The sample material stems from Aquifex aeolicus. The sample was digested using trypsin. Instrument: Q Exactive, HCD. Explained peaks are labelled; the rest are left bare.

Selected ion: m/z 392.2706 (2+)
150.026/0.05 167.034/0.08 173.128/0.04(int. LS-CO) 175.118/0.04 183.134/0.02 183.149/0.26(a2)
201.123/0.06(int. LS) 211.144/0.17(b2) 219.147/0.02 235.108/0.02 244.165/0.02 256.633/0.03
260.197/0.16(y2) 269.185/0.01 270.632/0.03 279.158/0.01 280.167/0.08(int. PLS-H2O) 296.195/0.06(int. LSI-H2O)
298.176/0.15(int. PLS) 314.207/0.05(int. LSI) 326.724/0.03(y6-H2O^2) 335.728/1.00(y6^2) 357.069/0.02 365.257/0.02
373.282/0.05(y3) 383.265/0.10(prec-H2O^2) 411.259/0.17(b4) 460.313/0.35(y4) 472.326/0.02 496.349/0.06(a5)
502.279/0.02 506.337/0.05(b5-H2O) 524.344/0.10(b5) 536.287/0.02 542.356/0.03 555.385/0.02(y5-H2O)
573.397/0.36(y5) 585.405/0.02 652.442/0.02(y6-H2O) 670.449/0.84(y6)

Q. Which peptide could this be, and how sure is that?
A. IPLSILK
P(correct): 99%
Could also be: -

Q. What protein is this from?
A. Uncharacterized protein aq_1201 (aq_1201, O67257), residues 74 to 80.

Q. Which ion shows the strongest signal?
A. The peak at m/z 335.728 is y6^2: the last 6 residues (PLSILK), charge 2+.